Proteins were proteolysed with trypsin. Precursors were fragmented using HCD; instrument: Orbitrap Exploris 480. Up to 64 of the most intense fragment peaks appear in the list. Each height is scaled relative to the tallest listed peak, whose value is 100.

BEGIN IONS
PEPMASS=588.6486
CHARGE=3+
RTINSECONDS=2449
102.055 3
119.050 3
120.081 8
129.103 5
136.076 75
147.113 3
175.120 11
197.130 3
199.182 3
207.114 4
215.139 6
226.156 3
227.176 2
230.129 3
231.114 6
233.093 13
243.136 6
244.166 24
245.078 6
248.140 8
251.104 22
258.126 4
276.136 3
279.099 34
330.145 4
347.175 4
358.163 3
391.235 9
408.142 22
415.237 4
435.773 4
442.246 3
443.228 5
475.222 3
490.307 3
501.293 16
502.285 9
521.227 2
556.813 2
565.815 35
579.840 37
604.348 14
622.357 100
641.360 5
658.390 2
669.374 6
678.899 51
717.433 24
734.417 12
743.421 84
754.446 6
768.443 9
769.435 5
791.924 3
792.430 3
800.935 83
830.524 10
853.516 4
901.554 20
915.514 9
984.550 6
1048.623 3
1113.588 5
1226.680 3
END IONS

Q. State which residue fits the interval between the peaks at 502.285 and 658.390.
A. The step is 156.105; arginine (R) has residue mass 156.101 and matches it.

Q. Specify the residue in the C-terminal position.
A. Arginine (R)

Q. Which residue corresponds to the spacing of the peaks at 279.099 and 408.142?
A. Subtraction gives 129.043, which matches the residue mass of glutamate (E) (129.043).

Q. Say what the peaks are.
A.
- 102.055: imm(E)
- 136.076: imm(Y)
- 175.120: y1
- 197.130: int PV
- 199.182: int II-CO
- 215.139: int EI-CO
- 227.176: int II
- 243.136: int EI
- 245.078: int DE
- 251.104: a2
- 279.099: b2
- 358.163: int DEI
- 408.142: b3
- 435.773: y7++
- 501.293: y8++
- 502.285: y4
- 521.227: b4
- 556.813: y9-H2O++
- 565.815: y9++
- 622.357: y10++
- 641.360: y5-NH3
- 658.390: y5
- 678.899: y11++
- 734.417: y12-H2O++
- 743.421: y12++
- 754.446: y6-NH3
- 791.924: y13-H2O++
- 792.430: y13-H2O++ M+1
- 800.935: y13++
- 853.516: y7-NH3
- 984.550: y8-NH3
- 1113.588: y9-NH3
- 1226.680: y10-NH3

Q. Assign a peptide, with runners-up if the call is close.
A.
#1 YDEIIEMVIRPVMR [0.99]
Looks chimeric with: QFALLNVFPK (2+, m/z 588.85): y1 147.113, y2 244.166, b2 276.136, b3 347.175, y3 391.235, y4 490.307, y5 604.348, y6 717.433, y8 901.554, y9 1048.623